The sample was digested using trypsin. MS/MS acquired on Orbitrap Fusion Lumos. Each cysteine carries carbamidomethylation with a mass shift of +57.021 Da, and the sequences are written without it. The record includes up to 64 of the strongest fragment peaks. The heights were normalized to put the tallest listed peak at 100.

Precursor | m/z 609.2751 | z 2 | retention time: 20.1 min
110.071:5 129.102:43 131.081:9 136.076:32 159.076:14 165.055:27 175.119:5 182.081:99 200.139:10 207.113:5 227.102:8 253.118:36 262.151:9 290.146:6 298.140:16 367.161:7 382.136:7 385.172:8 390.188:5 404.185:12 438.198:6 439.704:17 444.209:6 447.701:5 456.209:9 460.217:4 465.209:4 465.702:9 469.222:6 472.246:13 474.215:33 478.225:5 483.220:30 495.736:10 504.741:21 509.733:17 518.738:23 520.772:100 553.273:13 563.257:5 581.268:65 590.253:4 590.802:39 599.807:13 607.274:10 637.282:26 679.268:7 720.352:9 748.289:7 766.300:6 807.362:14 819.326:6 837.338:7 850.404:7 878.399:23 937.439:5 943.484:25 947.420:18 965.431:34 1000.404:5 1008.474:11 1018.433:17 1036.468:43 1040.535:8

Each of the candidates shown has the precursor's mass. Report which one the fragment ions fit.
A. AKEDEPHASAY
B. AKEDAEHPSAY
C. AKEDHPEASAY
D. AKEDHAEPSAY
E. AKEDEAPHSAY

C, peptide AKEDHPEASAY. Matched b and y ions by option: 12 for A, 10 for B, 14 for C, 12 for D and 10 for E.

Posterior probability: 98%
Explained peaks:
- imm. H, 110.071
- int AS-CO, 131.081
- imm. Y, 136.076
- int AS, 159.076
- y1, 182.081
- b2, 200.139
- int PE, 227.102
- y2, 253.118
- int PEA, 298.140
- int EDH, 382.136
- int PEAS, 385.172
- b7^2+, 404.185
- b8^2+, 439.704
- b4, 444.209
- int PEASA, 456.209
- b9-H2O^2+, 474.215
- b9^2+, 483.220
- b10-H2O^2+, 509.733
- b10^2+, 518.738
- a5, 553.273
- b5-H2O, 563.257
- b5, 581.268
- y6, 637.282
- b7, 807.362
- a8, 850.404
- b8, 878.399
- a9, 937.439
- b9-H2O, 947.420
- b9, 965.431
- y9-H2O, 1000.404
- a10, 1008.474
- b10, 1036.468